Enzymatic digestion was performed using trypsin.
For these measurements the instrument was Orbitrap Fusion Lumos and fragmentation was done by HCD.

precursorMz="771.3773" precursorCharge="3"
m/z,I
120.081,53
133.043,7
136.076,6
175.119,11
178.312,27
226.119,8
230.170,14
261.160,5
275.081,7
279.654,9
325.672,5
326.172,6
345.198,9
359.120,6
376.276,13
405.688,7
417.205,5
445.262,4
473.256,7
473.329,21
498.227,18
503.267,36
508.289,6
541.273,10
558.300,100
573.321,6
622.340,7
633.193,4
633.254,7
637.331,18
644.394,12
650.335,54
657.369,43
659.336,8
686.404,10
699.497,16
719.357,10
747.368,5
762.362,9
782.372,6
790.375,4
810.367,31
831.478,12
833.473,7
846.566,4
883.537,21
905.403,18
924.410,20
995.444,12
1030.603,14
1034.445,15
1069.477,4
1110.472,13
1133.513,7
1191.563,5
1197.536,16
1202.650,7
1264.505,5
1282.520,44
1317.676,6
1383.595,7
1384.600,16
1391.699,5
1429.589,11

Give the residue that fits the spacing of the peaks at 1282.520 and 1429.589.
The spacing comes out at 147.069. That corresponds to phenylalanine (F), residue mass 147.068.

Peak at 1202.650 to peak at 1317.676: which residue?
The peaks are 115.026 apart, matching aspartate (D) with residue mass 115.027.

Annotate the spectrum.
120.08 -> imm(F); 133.04 -> imm(C(cam)); 175.12 -> y1; 226.12 -> int PQ; 230.17 -> intact tag; 261.16 -> int FL; 275.08 -> int C[Carbamidomethyl]N; 279.65 -> y5++; 345.20 -> b1; 359.12 -> int ADGD; 503.27 -> b3; 541.27 -> y5-NH3; 558.30 -> y5; 573.32 -> y10++; 622.34 -> a4; 650.34 -> b4; 657.37 -> y6; 782.37 -> a5; 810.37 -> b5; 883.54 -> y8; 924.41 -> b6; 995.44 -> b7; 1030.60 -> y9; 1110.47 -> b8; 1202.65 -> y11; 1264.51 -> b10-H2O; 1282.52 -> b10; 1317.68 -> y12; 1429.59 -> b11

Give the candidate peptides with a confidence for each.
[TMT6plex]-DSAFC[Carbamidomethyl]NADGDFLLVPQTGR (confidence 0.99)
Likely interfering peptide: [TMT6plex]-DGAWMDEVFSR (2+), giving 473.26 -> b3; 508.29 -> y4; 637.33 -> y5; 659.34 -> b4; 790.38 -> b5; 905.40 -> b6; 1034.45 -> b7; 1069.48 -> y8; 1133.51 -> b8; 1197.54 -> y10